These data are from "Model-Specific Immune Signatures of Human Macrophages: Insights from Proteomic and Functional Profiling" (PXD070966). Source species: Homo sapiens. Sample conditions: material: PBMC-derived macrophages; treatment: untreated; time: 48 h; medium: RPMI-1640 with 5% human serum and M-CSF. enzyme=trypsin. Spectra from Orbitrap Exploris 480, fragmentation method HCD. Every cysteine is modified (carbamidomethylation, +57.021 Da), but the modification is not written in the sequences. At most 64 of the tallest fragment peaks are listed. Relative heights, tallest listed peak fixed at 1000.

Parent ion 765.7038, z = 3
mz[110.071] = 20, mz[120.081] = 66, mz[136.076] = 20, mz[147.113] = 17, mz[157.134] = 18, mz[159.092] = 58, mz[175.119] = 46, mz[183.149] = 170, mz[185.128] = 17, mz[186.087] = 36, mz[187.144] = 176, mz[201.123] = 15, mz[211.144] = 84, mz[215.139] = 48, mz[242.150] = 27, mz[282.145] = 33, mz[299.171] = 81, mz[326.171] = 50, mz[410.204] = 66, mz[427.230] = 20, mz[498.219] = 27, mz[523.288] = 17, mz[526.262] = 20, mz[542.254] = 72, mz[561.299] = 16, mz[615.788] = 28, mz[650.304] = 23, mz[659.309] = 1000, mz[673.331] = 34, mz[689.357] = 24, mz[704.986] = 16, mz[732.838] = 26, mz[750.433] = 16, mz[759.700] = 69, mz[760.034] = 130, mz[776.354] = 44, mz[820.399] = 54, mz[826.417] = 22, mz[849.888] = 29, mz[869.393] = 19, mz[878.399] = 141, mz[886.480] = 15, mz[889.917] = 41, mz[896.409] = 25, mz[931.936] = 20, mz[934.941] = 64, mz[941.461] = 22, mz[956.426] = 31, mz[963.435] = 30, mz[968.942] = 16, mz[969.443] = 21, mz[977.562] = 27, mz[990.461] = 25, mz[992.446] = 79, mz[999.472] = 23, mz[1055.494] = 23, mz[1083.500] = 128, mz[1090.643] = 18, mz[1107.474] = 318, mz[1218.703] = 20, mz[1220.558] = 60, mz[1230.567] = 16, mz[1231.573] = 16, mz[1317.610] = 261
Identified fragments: 175.119 -> y1 +R, 561.299 -> y5, 689.357 -> y6 +Q, 826.417 -> y7 +H, 1083.500 -> y9 +PC, 542.254 -> y9^2, 1230.567 -> y10 +F, 615.788 -> y10^2, 1317.610 -> y11 +S, 659.309 -> y11^2, 732.838 -> y12^2 +F, 776.354 -> y13^2 +S, 849.888 -> y14^2 +F, 878.399 -> y15^2 +G, 934.941 -> y16^2 +L, 186.087 -> b2 +QG, 299.171 -> b3 +L, 427.230 -> b4 +Q, 650.304 -> y11-H2O^2, 869.393 -> y15-H2O^2, 990.461 -> y17-NH3^2, 282.145 -> b3-NH3, 410.204 -> b4-NH3, 523.288 -> b5-NH3, 759.700 -> parent-H2O^3, 760.034 -> parent-NH3^3, 242.150 -> LQ internal, 110.071 -> H immonium, 120.081 -> F immonium, 1231.573 -> y10 iso1
Potential peptides: {"QGLQLGFSFSFPCHQTGLDR": 0.99}
Modified residues: only the fixed ones; Precursor error: -0.3 ppm; Share of listed intensity explained: 61%; Cleavages seen: 14 of 19; Organism: Homo sapiens; Observed mass: 2294.090 Da; Residues whose order the peaks leave open: Q1-G2, P12-C13, T16-D19